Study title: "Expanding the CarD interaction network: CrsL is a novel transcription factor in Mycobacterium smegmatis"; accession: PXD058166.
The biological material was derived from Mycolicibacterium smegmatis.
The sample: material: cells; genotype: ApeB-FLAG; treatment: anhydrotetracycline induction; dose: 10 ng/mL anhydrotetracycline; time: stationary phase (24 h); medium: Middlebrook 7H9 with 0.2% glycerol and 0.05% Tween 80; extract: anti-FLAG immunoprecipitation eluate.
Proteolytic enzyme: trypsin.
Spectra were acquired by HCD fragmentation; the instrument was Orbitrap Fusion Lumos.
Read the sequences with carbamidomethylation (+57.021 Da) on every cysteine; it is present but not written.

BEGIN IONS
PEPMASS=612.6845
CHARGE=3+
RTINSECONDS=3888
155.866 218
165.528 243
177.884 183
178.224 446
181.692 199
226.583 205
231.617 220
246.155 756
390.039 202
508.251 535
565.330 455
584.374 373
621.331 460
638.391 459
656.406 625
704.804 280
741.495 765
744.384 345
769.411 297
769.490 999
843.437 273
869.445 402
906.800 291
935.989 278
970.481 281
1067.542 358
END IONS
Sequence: RLSVLSLPTTFIFDAR, 0.90
PTMs: none | Calculated mass: 1835.0305 Da | Mass error: +0.6 ppm | Intensity explained: 56% | Backbone bonds with an ion: 7 of 15 | Residues the ladder does not order: R1-S6, T10-F11, F13-D14, A15-R16
Peak labels: [(246.16, "y2+"), (508.25, "y4+"), (621.33, "y5+"), (869.45, "y7+"), (970.48, "y8+"), (1067.54, "y9+"), (656.41, "b6+"), (769.49, "b7+"), (638.39, "b6-H2O+"), (741.50, "a7+")]